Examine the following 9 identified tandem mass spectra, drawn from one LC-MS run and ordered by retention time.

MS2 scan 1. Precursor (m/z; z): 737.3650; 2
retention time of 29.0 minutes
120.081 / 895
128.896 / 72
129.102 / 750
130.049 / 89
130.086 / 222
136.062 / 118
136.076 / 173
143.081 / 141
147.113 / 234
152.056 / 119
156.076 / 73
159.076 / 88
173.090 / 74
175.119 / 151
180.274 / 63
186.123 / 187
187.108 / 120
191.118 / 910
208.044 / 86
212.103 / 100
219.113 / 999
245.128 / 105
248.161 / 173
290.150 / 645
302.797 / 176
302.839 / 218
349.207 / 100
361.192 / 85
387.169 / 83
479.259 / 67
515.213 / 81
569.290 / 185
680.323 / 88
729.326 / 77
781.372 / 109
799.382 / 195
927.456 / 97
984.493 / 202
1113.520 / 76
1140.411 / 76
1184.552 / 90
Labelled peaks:
120.08 immonium F
129.10 y1-18
130.09 y1-17
136.08 immonium Y
143.08 int. AA
147.11 y1
186.12 int. GK
191.12 a2
219.11 b2
248.16 y2
290.15 b3
349.21 y3
361.19 b4
569.29 y5
680.32 y6-18
781.37 y7-18
799.38 y7
984.49 y9
Top hit: AFAAEGKTEGYTTK
Probability correct: 0.99
Order taken from the database: A1-F2, G6-K7, T8-E9, G10-Y11

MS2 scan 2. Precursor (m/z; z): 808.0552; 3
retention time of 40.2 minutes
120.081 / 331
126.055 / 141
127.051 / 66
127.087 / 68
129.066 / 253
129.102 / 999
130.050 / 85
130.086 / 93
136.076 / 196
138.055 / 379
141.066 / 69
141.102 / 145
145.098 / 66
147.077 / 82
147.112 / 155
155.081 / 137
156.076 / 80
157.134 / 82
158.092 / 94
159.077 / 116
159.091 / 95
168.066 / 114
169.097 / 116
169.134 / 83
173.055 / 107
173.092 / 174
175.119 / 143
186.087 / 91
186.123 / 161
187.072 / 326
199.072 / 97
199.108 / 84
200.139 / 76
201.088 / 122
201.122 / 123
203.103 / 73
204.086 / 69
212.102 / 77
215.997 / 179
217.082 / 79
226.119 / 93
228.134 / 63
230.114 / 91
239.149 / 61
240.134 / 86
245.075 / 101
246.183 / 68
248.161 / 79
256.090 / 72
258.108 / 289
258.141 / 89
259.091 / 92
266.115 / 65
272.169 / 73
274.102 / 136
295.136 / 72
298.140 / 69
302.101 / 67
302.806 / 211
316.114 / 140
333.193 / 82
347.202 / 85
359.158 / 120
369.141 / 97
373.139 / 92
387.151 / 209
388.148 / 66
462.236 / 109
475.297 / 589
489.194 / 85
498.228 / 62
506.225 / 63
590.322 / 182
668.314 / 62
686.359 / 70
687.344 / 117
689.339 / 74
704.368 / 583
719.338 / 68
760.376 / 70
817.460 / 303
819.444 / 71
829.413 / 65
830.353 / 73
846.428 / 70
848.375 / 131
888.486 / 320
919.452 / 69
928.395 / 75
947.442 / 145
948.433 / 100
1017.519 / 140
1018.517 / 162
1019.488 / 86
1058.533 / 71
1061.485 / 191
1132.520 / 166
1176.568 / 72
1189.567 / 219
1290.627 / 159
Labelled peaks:
120.08 immonium F
129.07 b2
129.10 y1-18
130.09 y1-17
147.11 y1
230.11 a3
248.16 y2
256.09 int. TGD-18
258.11 b3
274.10 int. TGD
316.11 int. GEE
333.19 int. FGK
359.16 a4
369.14 b4-18
387.15 b4
462.24 int. EFGK
475.30 y4
590.32 y5
686.36 y6-18
687.34 y6-17
704.37 y6
719.34 b7
817.46 y7
830.35 b8-18
848.38 b8
888.49 y8
919.45 a9
947.44 b9
1017.52 y9
1018.52 y19^2+
1061.49 b10
1132.52 b11
1189.57 y11
1290.63 y12
Top hit: AGEEFGKEVNATGDEAINN[Deamidated]ARTK
Probability correct: 0.95
Order taken from the database: A1-G2, F5-K7, G13-D14, A20-R21

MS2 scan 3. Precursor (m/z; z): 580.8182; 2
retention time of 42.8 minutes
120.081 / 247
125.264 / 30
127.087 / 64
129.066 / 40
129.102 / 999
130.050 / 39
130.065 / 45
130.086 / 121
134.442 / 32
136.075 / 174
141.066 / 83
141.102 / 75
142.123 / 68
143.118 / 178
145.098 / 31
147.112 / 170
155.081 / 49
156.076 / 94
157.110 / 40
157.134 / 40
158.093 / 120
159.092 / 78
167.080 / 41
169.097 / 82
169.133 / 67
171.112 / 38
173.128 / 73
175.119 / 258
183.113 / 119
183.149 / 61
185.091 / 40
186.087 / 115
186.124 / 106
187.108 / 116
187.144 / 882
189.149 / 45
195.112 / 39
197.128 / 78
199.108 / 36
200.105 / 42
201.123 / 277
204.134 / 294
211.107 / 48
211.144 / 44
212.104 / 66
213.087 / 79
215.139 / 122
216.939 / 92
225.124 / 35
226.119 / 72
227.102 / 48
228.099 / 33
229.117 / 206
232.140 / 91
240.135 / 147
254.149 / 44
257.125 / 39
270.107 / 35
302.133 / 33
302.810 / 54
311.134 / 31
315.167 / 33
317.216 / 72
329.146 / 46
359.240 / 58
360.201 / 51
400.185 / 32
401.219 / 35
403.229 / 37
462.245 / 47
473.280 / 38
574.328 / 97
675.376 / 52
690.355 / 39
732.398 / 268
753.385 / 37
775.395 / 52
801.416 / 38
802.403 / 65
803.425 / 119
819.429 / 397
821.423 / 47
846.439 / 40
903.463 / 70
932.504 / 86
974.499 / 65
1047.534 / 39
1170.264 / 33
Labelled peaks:
158.09 y1-17
175.12 y1
201.12 a2
211.11 b2-18
229.12 b2
232.14 y2
360.20 y3
473.28 y4
574.33 y5
675.38 y6
732.40 y7
801.42 y8-18
802.40 y8-17
819.43 y8
932.50 y9
1047.53 y10
Top hit: LDLSGTTLQGR
Probability correct: 0.99
Order taken from the database: none

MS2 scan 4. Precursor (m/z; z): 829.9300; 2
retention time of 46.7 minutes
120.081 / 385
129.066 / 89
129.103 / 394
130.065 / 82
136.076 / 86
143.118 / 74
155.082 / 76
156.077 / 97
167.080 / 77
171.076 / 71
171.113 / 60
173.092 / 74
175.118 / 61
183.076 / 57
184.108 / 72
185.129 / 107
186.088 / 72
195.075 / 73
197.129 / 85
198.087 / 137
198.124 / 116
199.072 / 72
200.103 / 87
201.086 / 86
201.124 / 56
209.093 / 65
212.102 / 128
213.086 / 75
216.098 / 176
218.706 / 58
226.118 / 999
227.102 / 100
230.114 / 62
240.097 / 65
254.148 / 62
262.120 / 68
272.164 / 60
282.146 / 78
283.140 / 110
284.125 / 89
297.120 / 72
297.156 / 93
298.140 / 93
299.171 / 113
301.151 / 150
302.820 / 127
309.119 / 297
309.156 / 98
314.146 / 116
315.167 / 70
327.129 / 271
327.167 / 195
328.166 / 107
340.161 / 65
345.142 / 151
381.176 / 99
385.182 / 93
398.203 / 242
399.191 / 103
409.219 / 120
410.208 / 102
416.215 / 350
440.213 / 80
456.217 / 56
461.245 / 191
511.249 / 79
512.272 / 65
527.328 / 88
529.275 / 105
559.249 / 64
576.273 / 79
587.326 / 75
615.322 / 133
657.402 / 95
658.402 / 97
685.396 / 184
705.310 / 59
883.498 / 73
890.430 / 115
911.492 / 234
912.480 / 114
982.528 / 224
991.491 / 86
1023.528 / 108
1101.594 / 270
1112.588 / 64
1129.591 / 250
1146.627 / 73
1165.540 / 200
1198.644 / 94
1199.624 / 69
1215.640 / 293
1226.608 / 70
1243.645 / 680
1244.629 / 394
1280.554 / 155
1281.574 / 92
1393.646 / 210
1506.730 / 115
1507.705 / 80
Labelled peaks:
120.08 immonium F
143.12 a2
171.11 b2
173.09 y2-18
254.15 b3-18
272.16 b3
298.14 int. PEA
301.15 y3-18
309.16 int. PQT-18
327.17 int. PQT
340.16 int. NPQ
398.20 y4-18
399.19 y4-17
416.22 y4
527.33 b5
559.25 int. PEAFN
657.40 a7
685.40 b7
883.50 a9
911.49 b9
982.53 b10
1112.59 b11-17
1129.59 b11
1215.64 a12
1226.61 b12-17
1243.65 b12
Top hit: GLTVRGTPEAFNPQTA
Probability correct: 0.99
Order taken from the database: G1-L2, V4-R5, G6-T7, P8-E9, P13-A16

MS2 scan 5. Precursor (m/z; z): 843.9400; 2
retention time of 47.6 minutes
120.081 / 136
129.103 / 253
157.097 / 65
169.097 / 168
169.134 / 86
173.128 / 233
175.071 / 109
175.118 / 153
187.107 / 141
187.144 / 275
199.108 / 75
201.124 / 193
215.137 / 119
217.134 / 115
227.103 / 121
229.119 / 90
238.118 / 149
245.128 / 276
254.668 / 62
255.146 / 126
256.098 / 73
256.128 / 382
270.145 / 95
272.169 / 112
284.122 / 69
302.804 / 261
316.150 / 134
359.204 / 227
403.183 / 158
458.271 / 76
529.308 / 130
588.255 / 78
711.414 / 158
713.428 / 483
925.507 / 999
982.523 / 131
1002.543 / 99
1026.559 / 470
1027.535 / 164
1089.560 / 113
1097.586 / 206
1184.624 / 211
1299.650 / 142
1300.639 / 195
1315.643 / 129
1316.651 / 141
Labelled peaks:
169.10 b2-18
173.13 int. SL-28
175.07 int. SS
175.12 y1
187.11 b2
199.11 int. TP
201.12 int. SL
229.12 int. LD
255.15 y2-17
256.13 b3-18
270.15 int. ATP
272.17 y2
284.12 int. PDA
316.15 int. SLD
359.20 y3
403.18 int. SSLD
458.27 y4
529.31 y5
713.43 y7
925.51 y9
1026.56 y10
1097.59 y11
1184.62 y12
1299.65 y13
Top hit: VSSLDSATPDALAVSPR with an M+1 precursor
Probability correct: 0.99
Order taken from the database: V1-S2, S3-L4, P9-D10, A11-L12

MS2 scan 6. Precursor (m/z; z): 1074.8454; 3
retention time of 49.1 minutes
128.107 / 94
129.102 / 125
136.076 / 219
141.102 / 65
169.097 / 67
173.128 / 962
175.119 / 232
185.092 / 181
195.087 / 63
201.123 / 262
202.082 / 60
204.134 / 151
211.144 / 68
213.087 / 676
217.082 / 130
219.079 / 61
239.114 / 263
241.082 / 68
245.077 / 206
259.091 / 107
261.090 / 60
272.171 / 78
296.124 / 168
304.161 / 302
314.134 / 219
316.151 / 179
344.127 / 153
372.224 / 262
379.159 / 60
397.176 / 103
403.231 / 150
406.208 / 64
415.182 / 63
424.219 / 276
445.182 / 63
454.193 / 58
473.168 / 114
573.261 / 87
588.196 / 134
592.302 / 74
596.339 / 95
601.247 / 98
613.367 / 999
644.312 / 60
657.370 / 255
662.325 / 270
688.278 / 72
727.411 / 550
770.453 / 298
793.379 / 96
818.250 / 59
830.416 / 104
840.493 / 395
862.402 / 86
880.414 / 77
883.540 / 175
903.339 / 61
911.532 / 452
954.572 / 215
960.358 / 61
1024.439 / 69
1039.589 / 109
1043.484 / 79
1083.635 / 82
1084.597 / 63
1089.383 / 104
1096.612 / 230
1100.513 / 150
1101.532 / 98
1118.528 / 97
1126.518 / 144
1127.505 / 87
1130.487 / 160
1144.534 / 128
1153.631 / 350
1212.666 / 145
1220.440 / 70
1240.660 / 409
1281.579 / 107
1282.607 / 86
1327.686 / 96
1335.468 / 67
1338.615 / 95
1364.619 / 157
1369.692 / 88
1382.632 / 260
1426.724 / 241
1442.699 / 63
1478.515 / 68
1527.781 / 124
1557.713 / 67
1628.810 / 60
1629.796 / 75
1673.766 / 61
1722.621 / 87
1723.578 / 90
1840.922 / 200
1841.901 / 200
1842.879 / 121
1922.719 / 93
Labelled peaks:
136.08 immonium Y
141.10 int. AP-28
169.10 int. AP
175.12 y1
185.09 int. PD-28
202.08 int. SN
211.14 int. PL
213.09 int. PD
217.08 int. DT
239.11 b2
296.12 int. TPD-18
304.16 y2
314.13 int. TPD
403.23 y3
415.18 int. TPDT
424.22 int. PPGTA
596.34 y5-17
601.25 int. PDTTGE
613.37 y5
644.31 b7-18
662.33 b7
727.41 y6
830.42 b9
840.49 y7
911.53 y8
1039.59 y9
1096.61 y10
1100.51 b12-18
1118.53 b12
1144.53 y22-18^2+
1153.63 y11
1240.66 y12
1281.58 b13
1364.62 b14-18
1369.69 y13
1382.63 b14
1426.72 y14
1527.78 y15
1628.81 y16
1840.92 y18
Top hit: THPPGTAPASNSYTPDTTGESGGQALNPLVER
Probability correct: 0.99
Order taken from the database: T1-H2, P3-A7, P8-A9, S10-S12, P15-D16, P28-L29

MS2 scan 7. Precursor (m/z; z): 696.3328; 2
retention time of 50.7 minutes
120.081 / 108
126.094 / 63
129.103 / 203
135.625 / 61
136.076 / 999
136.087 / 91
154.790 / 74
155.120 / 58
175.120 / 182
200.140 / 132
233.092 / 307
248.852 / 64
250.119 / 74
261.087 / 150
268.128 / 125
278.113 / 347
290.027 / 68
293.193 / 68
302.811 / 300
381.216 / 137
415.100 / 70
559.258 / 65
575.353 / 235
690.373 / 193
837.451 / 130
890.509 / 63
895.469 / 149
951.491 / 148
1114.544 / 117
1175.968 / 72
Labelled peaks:
120.08 immonium F
136.08 immonium Y
175.12 y1
250.12 a2
261.09 b2-17
278.11 b2
575.35 y5
690.37 y6
837.45 y7
951.49 y8
1114.54 y9
Top hit: YNYNFDSSIIR
Probability correct: 0.99
Order taken from the database: Y1-N2, S7-I10

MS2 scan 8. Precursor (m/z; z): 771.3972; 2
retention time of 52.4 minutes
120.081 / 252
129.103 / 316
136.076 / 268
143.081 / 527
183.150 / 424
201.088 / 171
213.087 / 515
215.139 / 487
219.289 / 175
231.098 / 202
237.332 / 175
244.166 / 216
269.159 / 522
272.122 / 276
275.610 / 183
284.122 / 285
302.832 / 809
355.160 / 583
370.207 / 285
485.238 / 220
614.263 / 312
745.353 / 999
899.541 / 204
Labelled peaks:
136.08 immonium Y
143.08 b2
201.09 int. AE
213.09 int. ET-18
215.14 int. TI
231.10 int. ET
269.16 y2
272.12 b3
355.16 b4-18
370.21 y3
485.24 y4
745.35 y6
Top hit: AAETITPIPYDTHI
Probability correct: 0.90
Order taken from the database: T4-I8, P9-Y10, H13-I14

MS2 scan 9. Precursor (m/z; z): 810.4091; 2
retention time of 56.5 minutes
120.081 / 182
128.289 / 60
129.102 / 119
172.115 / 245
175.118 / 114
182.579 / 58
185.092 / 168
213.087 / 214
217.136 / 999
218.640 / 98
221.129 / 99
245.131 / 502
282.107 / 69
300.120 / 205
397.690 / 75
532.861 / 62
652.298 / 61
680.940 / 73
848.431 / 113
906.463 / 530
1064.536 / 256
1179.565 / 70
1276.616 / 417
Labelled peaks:
120.08 immonium F
175.12 y1
185.09 int. PS
213.09 int. PD
217.14 a2
245.13 b2
282.11 int. PDS-18
300.12 int. PDS
906.46 y8
1064.54 y10
1179.57 y11
1276.62 y12
Top hit: MIVPDSAPSFSEALR
Probability correct: 0.90
Order taken from the database: M1-I2, S6-A7, P8-L14

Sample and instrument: The sample: material: conidial surface peptides (trypsin shaving); medium: potato dextrose agar. The digesting enzyme was trypsin. Tandem mass spectra were obtained on Q Exactive HF.